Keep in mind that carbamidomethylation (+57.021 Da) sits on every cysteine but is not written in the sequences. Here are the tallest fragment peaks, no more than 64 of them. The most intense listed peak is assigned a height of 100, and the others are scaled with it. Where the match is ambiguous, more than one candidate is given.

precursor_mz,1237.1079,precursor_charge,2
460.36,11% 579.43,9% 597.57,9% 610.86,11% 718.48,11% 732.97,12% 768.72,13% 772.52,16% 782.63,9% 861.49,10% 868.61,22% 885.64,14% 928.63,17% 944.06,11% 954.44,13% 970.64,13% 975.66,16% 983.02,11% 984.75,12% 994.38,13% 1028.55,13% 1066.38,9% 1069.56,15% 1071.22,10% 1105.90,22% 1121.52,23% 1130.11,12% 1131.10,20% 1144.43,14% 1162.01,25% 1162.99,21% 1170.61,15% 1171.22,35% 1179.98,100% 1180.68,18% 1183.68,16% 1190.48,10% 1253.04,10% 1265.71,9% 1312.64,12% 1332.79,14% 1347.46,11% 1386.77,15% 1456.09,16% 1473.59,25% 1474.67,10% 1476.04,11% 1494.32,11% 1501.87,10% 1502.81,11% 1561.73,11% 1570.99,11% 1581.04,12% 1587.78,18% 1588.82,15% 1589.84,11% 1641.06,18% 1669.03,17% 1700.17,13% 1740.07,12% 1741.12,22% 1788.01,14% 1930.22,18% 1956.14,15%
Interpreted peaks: y(14) = 1501.87; b(7) = 772.52; b(8) +L = 885.64; b(10) +SP = 1069.56; b(11) +N = 1183.68; b(15) = 1641.06; b(16) +V = 1740.07; b(18) +DT = 1956.14; b(22)²⁺ = 1179.98; y(13)-H2O = 1386.77; b(8)-NH3 = 868.61; b(9)-H2O = 954.44; y(14) M+1 = 1502.81
Plausible peptides: {"CSQPVSILSPNSLKEVDTSSEVP": "90%"}
Chemical formula: C104H173N27O40S; Calculated monoisotopic mass: 2472.2054 Da; Mass error: -1.7 ppm; Intensity explained: 27%; Bonds covered: 9 of 22; Precursor neutral mass: 2472.201 Da; Termini: one end was not made by the enzyme; Stretches of unproven order: C1-I7, S12-E15, D17-T18, S19-V22

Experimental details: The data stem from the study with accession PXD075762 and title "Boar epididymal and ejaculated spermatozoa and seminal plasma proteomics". Sample from Sus scrofa domesticus. Conditions of this sample: strain: Pietrain; material: epididymal spermatozoa; health: mature fertile; fraction: gel band 17; extract: SDS extraction, SDS-PAGE in-gel tryptic digest. Proteins were cut into peptides with trypsin. Fragmentation by CID; spectra measured on LTQ Orbitrap Velos. Fragment masses are of low resolution, good to about 0.5 m/z.